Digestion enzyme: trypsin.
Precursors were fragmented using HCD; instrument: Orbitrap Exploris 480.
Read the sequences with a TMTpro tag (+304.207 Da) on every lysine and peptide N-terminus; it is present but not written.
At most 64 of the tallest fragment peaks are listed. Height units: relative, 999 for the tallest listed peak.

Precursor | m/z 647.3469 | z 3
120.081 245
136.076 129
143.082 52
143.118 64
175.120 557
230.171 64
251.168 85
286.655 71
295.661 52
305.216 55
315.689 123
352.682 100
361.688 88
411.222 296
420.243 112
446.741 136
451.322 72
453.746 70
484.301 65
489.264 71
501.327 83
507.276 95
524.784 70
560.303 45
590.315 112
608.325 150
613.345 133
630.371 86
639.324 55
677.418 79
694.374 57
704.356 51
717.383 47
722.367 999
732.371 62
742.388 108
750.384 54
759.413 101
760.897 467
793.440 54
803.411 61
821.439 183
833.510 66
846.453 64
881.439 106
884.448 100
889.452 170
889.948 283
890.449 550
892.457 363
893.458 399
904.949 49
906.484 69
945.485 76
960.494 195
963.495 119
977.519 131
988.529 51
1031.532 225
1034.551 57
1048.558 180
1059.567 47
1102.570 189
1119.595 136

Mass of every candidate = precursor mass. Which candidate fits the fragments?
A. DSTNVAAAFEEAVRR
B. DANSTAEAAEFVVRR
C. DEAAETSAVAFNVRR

Choose A, DSTNVAAAFEEAVRR. Matched b and y ions: 22 for A, 3 for B and 3 for C.

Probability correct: 0.99
Identified fragments:
120.081 → imm(F)
143.082 → internal-AA
175.120 → y1
251.168 → y4++
305.216 → whole tag
315.689 → y5++
420.243 → b1
453.746 → y7++
484.301 → y4-NH3
489.264 → y8++
501.327 → y4
507.276 → b2
524.784 → y9++
560.303 → y10++
590.315 → b3-H2O
608.325 → b3
613.345 → y5-NH3
630.371 → y5
694.374 → a4
704.356 → b4-H2O
717.383 → y13++
722.367 → b4
742.388 → y6-NH3
759.413 → y6
760.897 → y14++
793.440 → a5
821.439 → b5
889.452 → y7-NH3
906.484 → y7
960.494 → y8-NH3
977.519 → y8
1031.532 → y9-NH3
1034.551 → b8
1048.558 → y9
1102.570 → y10-NH3
1119.595 → y10